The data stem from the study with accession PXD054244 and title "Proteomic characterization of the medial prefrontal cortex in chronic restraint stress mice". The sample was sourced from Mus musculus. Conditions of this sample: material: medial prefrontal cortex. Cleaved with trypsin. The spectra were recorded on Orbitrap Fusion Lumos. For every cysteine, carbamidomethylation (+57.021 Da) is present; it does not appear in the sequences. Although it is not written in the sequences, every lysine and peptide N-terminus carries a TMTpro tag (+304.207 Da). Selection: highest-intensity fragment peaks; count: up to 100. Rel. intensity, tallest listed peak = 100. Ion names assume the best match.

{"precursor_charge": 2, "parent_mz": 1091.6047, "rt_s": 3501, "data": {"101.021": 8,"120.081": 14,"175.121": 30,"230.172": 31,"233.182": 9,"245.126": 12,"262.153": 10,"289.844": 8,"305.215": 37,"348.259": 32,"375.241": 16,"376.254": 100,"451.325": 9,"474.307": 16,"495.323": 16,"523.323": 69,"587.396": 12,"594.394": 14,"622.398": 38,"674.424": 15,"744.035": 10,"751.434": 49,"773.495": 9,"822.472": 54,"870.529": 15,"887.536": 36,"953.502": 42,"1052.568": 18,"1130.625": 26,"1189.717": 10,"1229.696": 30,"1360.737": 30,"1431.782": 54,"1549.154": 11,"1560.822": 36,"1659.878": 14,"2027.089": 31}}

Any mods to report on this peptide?
No, none.

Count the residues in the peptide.
A total of 17 residues.

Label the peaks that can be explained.
175.121 (y1+) | 262.153 (y2+) | 375.241 (y3+) | 474.307 (y4+) | 587.396 (y5+) | 674.424 (y6+) | 773.495 (y7+) | 887.536 (y8+) | 1130.625 (y10+) | 1229.696 (y11+) | 1360.737 (y12+) | 1431.782 (y13+) | 1560.822 (y14+) | 1659.878 (y15+) | 376.254 (b1+) | 523.323 (b2+) | 622.398 (b3+) | 751.434 (b4+) | 822.472 (b5+) | 953.502 (b6+) | 1052.568 (b7+) | 245.126 (y2-NH3+) | 348.259 (a1+) | 495.323 (a2+) | 594.394 (a3+) | 120.081 (F immonium) | 305.215 (whole tag)

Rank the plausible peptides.
AFVEAMVNENVSLVISR - very high, 99%

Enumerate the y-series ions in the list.
y1, y2, y3, y4, y5, y6, y7, y8, y10, y11, y12, y13, y14 and y15.

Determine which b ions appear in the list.
b1, b2, b3, b4, b5, b6 and b7.

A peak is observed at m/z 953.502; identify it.
It is b6+ at m/z 953.502: the first 6 residues (AFVEAM), charge 1+.